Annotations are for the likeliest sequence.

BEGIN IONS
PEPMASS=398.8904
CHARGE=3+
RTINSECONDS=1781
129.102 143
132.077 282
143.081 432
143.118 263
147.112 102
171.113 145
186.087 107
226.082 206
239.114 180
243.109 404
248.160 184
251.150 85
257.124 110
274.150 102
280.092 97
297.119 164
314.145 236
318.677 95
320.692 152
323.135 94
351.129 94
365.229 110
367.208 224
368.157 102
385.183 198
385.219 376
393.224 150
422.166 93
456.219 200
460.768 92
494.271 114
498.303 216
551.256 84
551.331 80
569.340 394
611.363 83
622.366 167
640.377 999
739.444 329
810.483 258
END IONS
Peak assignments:
y1 +K: 147.112
y2 +T: 248.160
y3 +H: 385.219
y4 +L: 498.303
y5 +A: 569.340
y6 +A: 640.377
y6²⁺: 320.692
y7 +V: 739.444
y8 +A: 810.483
b2 +AA: 143.081
b3 +N: 257.124
b4 +Q: 385.183
b5 +A: 456.219
y1-H2O: 129.102
y3-H2O: 367.208
y5-H2O: 551.331
y6-H2O: 622.366
y9-H2O²⁺: 460.768
b3-H2O: 239.114
b4-NH3: 368.157
AV-CO internal: 143.118
AV internal: 171.113
AN internal: 186.087
NQ internal: 243.109
LH internal: 251.150
ANQ internal: 314.145
AALH internal: 393.224
Candidate: AANQAVAALHTK
ID confidence: 0.99
PTMs: none
Chemical formula: C51H87N17O16
Precursor error: -1.9 ppm
Matched intensity: 80%
Measured neutral mass: 1193.649 Da
Residues whose order the peaks leave open: none

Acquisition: The sample derives from Marchantia polymorpha. Proteins were digested with trypsin. How were the spectra acquired? On Orbitrap Exploris 480, using HCD.